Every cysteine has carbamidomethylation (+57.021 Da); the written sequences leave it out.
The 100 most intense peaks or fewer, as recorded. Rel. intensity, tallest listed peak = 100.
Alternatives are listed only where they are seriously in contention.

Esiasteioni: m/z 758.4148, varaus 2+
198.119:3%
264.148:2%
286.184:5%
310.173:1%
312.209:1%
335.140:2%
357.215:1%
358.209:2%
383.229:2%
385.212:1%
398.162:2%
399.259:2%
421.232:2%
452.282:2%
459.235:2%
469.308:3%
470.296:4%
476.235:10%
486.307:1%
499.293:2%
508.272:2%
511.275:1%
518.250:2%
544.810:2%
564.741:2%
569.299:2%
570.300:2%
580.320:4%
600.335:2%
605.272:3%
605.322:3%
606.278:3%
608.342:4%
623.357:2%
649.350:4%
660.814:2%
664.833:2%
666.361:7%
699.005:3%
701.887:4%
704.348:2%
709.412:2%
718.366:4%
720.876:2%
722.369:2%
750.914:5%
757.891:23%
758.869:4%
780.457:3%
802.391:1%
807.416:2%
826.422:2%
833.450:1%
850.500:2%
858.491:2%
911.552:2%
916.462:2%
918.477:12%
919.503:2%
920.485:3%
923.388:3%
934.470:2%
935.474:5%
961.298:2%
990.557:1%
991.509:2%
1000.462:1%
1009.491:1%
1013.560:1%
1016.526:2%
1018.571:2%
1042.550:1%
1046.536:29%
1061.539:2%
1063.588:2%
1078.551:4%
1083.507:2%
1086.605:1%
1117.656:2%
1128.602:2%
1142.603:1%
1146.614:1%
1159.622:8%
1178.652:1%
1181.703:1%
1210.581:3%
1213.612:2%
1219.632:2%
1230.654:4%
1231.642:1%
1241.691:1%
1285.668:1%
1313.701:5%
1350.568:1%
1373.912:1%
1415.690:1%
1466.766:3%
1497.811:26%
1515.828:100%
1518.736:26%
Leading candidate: LATALQK[+72.0211]LEEAEK
Probability correct: 0.75
Annotated peaks:
357.22 → b4
452.28 → b5-H2O
470.30 → b5
476.24 → y4
580.32 → y9²⁺
605.27 → y5
666.36 → y11²⁺
701.89 → y12²⁺
718.37 → y6
780.46 → b7-H2O
911.55 → b8
918.48 → y7
1046.54 → y8
1142.60 → y9-NH3
1159.62 → y9
1213.61 → y10-NH3
1230.65 → y10
1313.70 → y11-H2O
1515.83 → parent

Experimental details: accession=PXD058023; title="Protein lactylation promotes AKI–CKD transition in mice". Organism(s): Mus musculus. Proteins were digested with trypsin. Mass spectrometer: timsTOF Pro. Processing: isotope clusters collapsed and converted to charge 1; other peaks left as measured.